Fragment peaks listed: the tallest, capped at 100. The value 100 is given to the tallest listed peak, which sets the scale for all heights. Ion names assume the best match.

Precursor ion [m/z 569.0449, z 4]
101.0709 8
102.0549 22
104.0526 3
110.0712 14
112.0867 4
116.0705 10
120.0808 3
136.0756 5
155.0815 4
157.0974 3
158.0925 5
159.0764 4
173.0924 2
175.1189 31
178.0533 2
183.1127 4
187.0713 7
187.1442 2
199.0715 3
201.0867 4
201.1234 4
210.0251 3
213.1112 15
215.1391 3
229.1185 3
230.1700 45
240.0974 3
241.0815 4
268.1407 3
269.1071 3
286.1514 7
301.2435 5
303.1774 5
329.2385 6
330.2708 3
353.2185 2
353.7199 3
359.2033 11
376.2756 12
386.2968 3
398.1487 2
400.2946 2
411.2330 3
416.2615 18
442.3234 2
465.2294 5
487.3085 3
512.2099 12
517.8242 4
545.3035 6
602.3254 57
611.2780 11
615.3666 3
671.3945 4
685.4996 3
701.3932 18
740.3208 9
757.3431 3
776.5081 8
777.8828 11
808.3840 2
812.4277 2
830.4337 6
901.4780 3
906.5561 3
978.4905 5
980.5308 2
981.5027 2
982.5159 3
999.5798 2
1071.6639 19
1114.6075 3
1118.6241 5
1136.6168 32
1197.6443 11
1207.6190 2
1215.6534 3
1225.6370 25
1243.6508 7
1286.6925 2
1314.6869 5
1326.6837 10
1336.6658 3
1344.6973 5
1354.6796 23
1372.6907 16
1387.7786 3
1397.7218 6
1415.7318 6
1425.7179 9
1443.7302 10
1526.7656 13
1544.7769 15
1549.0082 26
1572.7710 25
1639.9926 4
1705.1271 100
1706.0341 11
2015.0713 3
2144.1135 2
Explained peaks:
  175.1189 y1 +R
  303.1774 y2 +Q
  416.2615 y3 +L
  545.3035 y4 +E
  602.3254 y5 +G
  701.3932 y6 +V
  830.4337 y7 +E
  901.4780 y8 +A
  1387.7786 y10 +K(tmt)E
  2015.0713 y15
  2144.1135 y16 +E
  1243.6508 b8
  1372.6907 b9 +E
  1443.7302 b10 +A
  1572.7710 b11 +E
  158.0925 y1-NH3
  286.1514 y2-NH3
  812.4277 y7-H2O
  241.0815 b2-H2O
  512.2099 b4-H2O
  611.2780 b5-H2O
  740.3208 b6-H2O
  1225.6370 b8-H2O
  1354.6796 b9-H2O
  1425.7179 b10-H2O
  777.8828 b11-H2O++
  102.0549 a1
  1215.6534 a8
  1344.6973 a9
  1415.7318 a10
  1544.7769 a11
  615.3666 internal EQK(tmt)
  101.0709 imm(Q)
  112.0867 imm(R-NH3)
  230.1700 intact tag
ID: EEDRVEQK(tmt)EAEVGELQR
Estimated probability: 99%
Other possibilities: n/a
Modified residues: a TMT 6/10/11-plex tag on K8 | Formula: C91[13C]4H158N27[15N]O36 | Precursor error: +0.3 ppm | Matched intensity: 49% | Bonds covered: 12 of 16 | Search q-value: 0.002 | Source protein: Tuftelin (TUFT1, Q9NNX1) | Position in protein: 218-234 | Species: Homo sapiens | Residues whose order the peaks leave open: D3-Q7

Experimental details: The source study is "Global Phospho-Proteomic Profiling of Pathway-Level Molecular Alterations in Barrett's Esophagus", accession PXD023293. The sample originates from Homo sapiens. Recorded for this sample: material: esophageal biopsy; multiplexed: Barrett's esophagus, paired adjacent normal and non-Barrett's control biopsies. enzyme=trypsin. The experiment used Q Exactive HF-X as its mass spectrometer. These are deconvoluted peaks, so an ion of higher charge, the precursor included, can appear at its 1+ m/z.